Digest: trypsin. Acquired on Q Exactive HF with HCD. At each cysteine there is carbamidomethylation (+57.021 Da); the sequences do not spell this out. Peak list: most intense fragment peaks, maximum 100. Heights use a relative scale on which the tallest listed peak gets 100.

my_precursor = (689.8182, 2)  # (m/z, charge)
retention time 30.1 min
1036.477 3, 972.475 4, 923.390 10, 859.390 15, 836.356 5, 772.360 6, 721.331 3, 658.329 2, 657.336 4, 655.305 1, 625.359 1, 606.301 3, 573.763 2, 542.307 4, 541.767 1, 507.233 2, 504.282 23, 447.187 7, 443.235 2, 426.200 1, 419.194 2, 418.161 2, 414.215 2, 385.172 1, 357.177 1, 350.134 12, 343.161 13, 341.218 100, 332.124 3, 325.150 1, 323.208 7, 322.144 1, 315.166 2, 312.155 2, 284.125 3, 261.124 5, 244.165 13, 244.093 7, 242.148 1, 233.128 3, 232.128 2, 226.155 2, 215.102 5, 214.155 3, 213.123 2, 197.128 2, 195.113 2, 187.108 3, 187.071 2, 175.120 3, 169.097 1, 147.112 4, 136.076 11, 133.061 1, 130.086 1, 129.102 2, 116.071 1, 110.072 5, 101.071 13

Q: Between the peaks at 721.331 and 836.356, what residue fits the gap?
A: The gap amounts to 115.025; the matching residue is asparagine (N) with deamidation at residue mass 115.027.

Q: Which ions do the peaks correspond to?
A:
175.12	y1
507.23	y4
606.30	y5
721.33	y6
836.36	y7
923.39	y8
1036.48	y9
215.10	b2
343.16	b3
443.24	y4-CH4SO
542.31	y5-CH4SO
772.36	y7-CH4SO
859.39	y8-CH4SO
972.48	y9-CH4SO
573.76	y10-H2O++
325.15	b3-H2O
187.11	a2
315.17	a3
101.07	Q immonium

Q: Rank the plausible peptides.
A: VDQLSN(deam)DVNAM(ox)R (very strong, 99%)

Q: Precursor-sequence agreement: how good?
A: Calculated m/z 689.8170 implies an error of +1.7 ppm.

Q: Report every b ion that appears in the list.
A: b2 and b3.

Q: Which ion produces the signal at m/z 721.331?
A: m/z 721.331 = y6; the last 6 residues (DVNAMR), charge 1+.